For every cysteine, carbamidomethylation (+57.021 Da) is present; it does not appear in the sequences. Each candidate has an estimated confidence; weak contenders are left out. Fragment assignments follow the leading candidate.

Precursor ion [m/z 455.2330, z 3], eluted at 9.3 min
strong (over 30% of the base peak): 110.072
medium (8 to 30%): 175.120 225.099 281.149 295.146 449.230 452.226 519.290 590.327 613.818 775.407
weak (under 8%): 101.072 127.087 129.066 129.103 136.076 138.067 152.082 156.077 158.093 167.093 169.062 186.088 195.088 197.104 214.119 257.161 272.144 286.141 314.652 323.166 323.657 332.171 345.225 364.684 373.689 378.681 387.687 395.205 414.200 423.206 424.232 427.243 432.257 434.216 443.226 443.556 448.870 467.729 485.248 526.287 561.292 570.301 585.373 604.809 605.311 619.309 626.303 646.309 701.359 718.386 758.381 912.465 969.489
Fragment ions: y1 +R (175.12); y3 +AV (345.23); y4 +S (432.26); y5 +S (519.29); y6 +A (590.33); y7 +Q (718.39); y8 +G (775.41); y9 +H (912.47); y10 +G (969.49); y10(2+) (485.25); y12(2+) +GI (570.30); y13(2+) +S (613.82); b2 +HS (225.10); b4 +GI (395.21); b5 +G (452.23); b6(2+) +H (295.15); b7 +G (646.31); b7(2+) (323.66); b8(2+) +Q (387.69); b9(2+) +A (423.21); y1-17 (158.09); y2-17 (257.16); y7-17 (701.36); y8-17 (758.38); y12-18(2+) (561.29); y13-18(2+) (604.81); b5-18 (434.22); b6-18(2+) (286.14); b7-18(2+) (314.65); b8-18(2+) (378.68); b9-18(2+) (414.20); a2 (197.10); a5 (424.23); precursor-18(3+) (449.23); int. GH-28 (167.09); int. GQ (186.09); int. GH (195.09); imm. Q (101.07); imm. H (110.07); y13-18(2+) M+1 (605.31)
Proposed sequence: HSGIGHGQASSAVR
Estimated confidence: 99%
Not ruled out: -
Molecular formula: C55H90N22O19; Mass error: +1.4 ppm; Bond coverage: 11 of 13; Order not shown by the fragments: G3-I4, A12-V13

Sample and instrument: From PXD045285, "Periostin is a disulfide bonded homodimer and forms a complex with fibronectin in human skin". Biological source: Homo sapiens. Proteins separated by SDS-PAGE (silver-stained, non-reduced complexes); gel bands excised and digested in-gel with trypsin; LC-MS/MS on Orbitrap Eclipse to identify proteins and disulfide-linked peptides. Conditions of this sample: material: skin; fraction: upper gel band. Protein cleavage by trypsin. Spectra were recorded on Orbitrap Eclipse using HCD fragmentation.